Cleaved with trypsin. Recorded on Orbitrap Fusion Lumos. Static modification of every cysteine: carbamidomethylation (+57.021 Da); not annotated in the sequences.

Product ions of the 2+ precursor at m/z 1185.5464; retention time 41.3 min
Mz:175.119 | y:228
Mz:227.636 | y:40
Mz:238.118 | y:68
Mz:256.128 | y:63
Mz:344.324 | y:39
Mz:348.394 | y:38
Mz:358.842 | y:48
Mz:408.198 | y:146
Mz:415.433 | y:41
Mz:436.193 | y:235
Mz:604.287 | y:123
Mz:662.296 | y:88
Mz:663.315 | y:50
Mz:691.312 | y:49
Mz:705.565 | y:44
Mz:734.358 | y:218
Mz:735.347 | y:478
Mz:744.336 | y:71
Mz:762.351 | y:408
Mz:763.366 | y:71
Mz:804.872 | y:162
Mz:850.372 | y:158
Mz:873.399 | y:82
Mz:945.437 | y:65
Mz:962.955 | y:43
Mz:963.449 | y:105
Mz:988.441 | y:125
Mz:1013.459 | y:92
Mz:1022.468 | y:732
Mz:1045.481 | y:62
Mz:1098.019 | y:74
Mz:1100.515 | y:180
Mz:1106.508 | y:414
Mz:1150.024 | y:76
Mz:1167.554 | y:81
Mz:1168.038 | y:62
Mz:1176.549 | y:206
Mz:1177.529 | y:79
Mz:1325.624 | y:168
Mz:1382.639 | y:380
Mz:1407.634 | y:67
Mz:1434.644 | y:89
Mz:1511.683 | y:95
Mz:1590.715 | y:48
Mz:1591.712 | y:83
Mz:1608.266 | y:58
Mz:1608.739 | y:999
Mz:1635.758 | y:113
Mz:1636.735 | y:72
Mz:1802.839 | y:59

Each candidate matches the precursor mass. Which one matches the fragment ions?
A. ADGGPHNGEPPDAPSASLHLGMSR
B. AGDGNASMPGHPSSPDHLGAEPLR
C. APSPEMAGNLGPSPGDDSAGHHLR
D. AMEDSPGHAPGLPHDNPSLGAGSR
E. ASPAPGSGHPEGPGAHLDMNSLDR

It is E, ASPAPGSGHPEGPGAHLDMNSLDR. Matched b and y ions per candidate: 2 for A, 2 for B, 3 for C, 3 for D and 23 for E.

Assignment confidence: confident
Peak labels: 175.119 is y1 | 735.347 is y6 | 850.372 is y7 | 963.449 is y8 | 1100.515 is y9 | 1325.624 is y12 | 663.315 is y12^2+ | 1382.639 is y13 | 1511.683 is y14 | 1608.739 is y15 | 804.872 is y15^2+ | 873.399 is y16^2+ | 1802.839 is y17 | 945.437 is y18^2+ | 1022.468 is y20^2+ | 1106.508 is y22^2+ | 1150.024 is y23^2+ | 256.128 is b3 | 762.351 is b9 | 988.441 is b11 | 1045.481 is b12 | 1407.634 is b16 | 1635.758 is b18 | 1590.715 is y15-18 | 1591.712 is y15-17 | 1013.459 is y20-18^2+ | 238.118 is b3-18 | 744.336 is b9-18 | 734.358 is a9 | 1176.549 is p-18^2+ | 436.193 is int. PGSGH